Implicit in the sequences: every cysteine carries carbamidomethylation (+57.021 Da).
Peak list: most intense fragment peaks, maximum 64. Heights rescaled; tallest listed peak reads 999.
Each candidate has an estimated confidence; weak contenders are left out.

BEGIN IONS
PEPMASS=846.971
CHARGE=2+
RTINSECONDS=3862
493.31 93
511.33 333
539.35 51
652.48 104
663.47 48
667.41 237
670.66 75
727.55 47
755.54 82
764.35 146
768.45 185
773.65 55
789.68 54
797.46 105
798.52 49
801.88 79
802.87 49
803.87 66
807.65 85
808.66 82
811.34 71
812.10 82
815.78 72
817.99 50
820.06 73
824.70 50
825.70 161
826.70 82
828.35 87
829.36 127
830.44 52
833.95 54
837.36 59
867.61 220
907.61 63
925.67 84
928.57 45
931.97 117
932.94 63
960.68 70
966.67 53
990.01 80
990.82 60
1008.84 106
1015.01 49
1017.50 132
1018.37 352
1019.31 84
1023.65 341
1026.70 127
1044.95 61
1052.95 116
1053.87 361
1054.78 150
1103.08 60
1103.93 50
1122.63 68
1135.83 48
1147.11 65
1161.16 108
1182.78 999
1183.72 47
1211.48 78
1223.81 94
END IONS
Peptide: DLGALTVGVVTRPFTF
Chance of being right: 99%
Modified residues: none | Bond coverage: 9 of 15 | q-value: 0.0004 | From protein: Cell division protein FtsZ (ftsZ, P17865) | Location: 123-138 | Observed mass: 1691.927 Da | Specificity: one end was not made by the enzyme
Matched peaks: b12 (1182.78) | y9 (1023.65) | y4 (511.33) | y5 (667.41) | y7 (867.61) | y6 (768.45) | b11 (1026.70) | b7-H2O (652.48) | y11 (1223.81) | y4-H2O (493.31) | b10 (925.67) | y10 (1122.63) | b10-H2O (907.61) | y15^2+ (789.68) | y8 (966.67) | b12 13C (1183.72) | b8 (727.55)

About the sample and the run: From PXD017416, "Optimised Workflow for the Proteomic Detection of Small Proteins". The biological material was derived from Bacillus subtilis subsp. subtilis str. 168. The sample: strain: 168 trp+; material: cells (intracellular proteins); extract: Lys-C digest; method: LTQ Orbitrap Elite, CID. Fragmentation by CID. The fragment scans are low resolution (about ±0.5 m/z).